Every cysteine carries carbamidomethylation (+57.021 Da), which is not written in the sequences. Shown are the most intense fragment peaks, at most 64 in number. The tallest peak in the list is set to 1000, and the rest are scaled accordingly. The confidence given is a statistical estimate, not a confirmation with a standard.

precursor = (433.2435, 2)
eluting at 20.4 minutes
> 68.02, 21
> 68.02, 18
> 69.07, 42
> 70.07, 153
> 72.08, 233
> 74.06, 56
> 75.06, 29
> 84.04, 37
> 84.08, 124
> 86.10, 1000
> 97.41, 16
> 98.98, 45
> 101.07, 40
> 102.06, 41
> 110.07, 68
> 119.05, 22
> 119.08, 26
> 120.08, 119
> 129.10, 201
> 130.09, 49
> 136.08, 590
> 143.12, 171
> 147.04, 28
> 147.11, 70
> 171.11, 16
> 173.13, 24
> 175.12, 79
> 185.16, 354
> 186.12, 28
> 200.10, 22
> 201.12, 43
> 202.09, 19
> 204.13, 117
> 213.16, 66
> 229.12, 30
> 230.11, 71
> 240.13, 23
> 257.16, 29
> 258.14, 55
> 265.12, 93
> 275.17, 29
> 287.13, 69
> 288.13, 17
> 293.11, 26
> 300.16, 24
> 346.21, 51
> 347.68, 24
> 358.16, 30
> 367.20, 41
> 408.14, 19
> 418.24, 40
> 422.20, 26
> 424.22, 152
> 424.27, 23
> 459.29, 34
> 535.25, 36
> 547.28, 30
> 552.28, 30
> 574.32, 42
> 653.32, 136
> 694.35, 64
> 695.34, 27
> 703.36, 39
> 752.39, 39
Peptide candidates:
1) IVTQGYGK - 99%
Modifications: none
Chemical formula: C39H64N10O12
Mass error: +2.2 ppm
Bond coverage: 7 of 7
Precursor neutral mass: 864.472 Da
Fragment matches:
> 68.02, 21 [?]
> 68.02, 18 [?]
> 69.07, 42 [?]
> 70.07, 153 [?]
> 72.08, 233 [Imm-V]
> 74.06, 56 [Imm-T]
> 75.06, 29 [?]
> 84.04, 37 [Imm-Q-17]
> 84.08, 124 [Imm-K-17]
> 86.10, 1000 [Imm-L/I]
> 97.41, 16 [?]
> 98.98, 45 [?]
> 101.07, 40 [Imm-Q]
> 102.06, 41 [?]
> 110.07, 68 [?]
> 119.05, 22 [?]
> 119.08, 26 [?]
> 120.08, 119 [?]
> 129.10, 201 [y1-18]
> 130.09, 49 [y1-17]
> 136.08, 590 [Imm-Y]
> 143.12, 171 [?]
> 147.04, 28 [?]
> 147.11, 70 [y1]
> 171.11, 16 [?]
> 173.13, 24 [int VT-28]
> 175.12, 79 [?]
> 185.16, 354 [a2]
> 186.12, 28 [y2-18]
> 200.10, 22 [?]
> 201.12, 43 [int VT]
> 202.09, 19 [?]
> 204.13, 117 [y2]
> 213.16, 66 [b2]
> 229.12, 30 [?]
> 230.11, 71 [int TQ]
> 240.13, 23 [?]
> 257.16, 29 [?]
> 258.14, 55 [?]
> 265.12, 93 [?]
> 275.17, 29 [?]
> 287.13, 69 [int TQG]
> 288.13, 17 [?]
> 293.11, 26 [?]
> 300.16, 24 [?]
> 346.21, 51 [?]
> 347.68, 24 [?]
> 358.16, 30 [?]
> 367.20, 41 [y3]
> 408.14, 19 [?]
> 418.24, 40 [?]
> 422.20, 26 [?]
> 424.22, 152 [y4]
> 424.27, 23 [?]
> 459.29, 34 [?]
> 535.25, 36 [y5-17]
> 547.28, 30 [?]
> 552.28, 30 [y5]
> 574.32, 42 [?]
> 653.32, 136 [y6]
> 694.35, 64 [?]
> 695.34, 27 [?]
> 703.36, 39 [?]
> 752.39, 39 [y7]

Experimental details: Digestion of the proteins employed trypsin. The instrument in this experiment was Q Exactive; ions were fragmented by HCD.